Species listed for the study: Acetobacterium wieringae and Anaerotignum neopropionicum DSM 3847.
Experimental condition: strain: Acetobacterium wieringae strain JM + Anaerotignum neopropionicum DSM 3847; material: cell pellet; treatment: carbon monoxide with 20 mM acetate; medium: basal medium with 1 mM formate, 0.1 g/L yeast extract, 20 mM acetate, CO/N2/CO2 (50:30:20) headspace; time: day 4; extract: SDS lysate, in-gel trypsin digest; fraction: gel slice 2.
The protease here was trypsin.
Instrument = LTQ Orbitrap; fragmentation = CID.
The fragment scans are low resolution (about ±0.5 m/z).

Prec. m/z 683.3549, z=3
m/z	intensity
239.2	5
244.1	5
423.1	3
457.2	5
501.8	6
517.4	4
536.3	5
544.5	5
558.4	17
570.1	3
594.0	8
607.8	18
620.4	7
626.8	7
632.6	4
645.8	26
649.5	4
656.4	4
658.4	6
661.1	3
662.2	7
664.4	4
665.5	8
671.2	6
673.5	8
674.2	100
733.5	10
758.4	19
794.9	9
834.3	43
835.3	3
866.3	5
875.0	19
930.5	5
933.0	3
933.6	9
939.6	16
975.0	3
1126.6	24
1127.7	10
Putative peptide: VAEC[+57.0215]GKIPM[+15.9949]IVTTDAEVAK, 99%
PTMs: carbamidomethylation on C4 and oxidation on M9; Formula: C87H150N22O30S2; Monoisotopic mass: 2047.0330 Da; Error: +4.8 ppm; Share of listed intensity explained: 47%; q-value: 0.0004; Protein match: Acetyl-CoA decarbonylase/synthase complex subunit gamma (FXB42_03305, A0A5D0WUF0); Protein's organism: Acetobacterium wieringae; Precursor neutral mass: 2047.043 Da; Order not fixed by the main ion series: G5-I7, P8-M9, D14-K19
Interpreted peaks: b9++ = 501.8 | b10++ = 558.4 | b11++ = 607.8 | y6 = 632.6 | y12++ = 645.8 | b12-H2O++ = 649.5 | b12++ = 658.4 | y7 = 733.5 | b7 = 758.4 | y15++ = 794.9 | y8 = 834.3 | y8 isotope = 835.3 | y16++ = 875.0 | y9 = 933.6 | y17++ = 939.6 | y18++ = 975.0